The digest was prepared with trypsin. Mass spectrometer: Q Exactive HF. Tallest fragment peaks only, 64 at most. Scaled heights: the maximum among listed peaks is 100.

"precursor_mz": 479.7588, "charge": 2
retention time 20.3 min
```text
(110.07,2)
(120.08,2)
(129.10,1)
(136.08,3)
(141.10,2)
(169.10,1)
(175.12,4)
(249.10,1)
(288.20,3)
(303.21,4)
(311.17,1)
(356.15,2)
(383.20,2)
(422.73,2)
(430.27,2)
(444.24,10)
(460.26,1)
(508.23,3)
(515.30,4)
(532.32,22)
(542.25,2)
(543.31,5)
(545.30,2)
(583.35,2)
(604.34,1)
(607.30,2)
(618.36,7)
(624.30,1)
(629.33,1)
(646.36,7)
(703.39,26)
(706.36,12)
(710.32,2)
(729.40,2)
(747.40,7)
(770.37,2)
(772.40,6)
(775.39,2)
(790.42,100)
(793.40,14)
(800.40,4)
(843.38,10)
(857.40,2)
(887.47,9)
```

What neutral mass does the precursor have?
Neutral mass: 957.503 Da; formula: (m/z − 1.00728) × 2.

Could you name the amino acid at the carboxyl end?
Arginine, written R.

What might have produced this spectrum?
APSGNPFLR (0.99)

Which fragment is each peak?
- y7, 790.42
- y6, 703.39
- y4, 532.32
- y8++, 444.24
- y8, 887.47
- y7-H2O, 772.40
- y1, 175.12
- y4-NH3, 515.30
- y2, 288.20
- int. PSGN, 356.15
- F immonium, 120.08
- a2, 141.10
- y5-NH3, 629.33
- b2, 169.10

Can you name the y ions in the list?
y1, y2, y4, y6, y7 and y8.

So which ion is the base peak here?
m/z 790.42 is assigned as y7, that is, the last 7 residues (SGNPFLR), charge 1+.

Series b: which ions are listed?
b2.

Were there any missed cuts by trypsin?
Count: 0.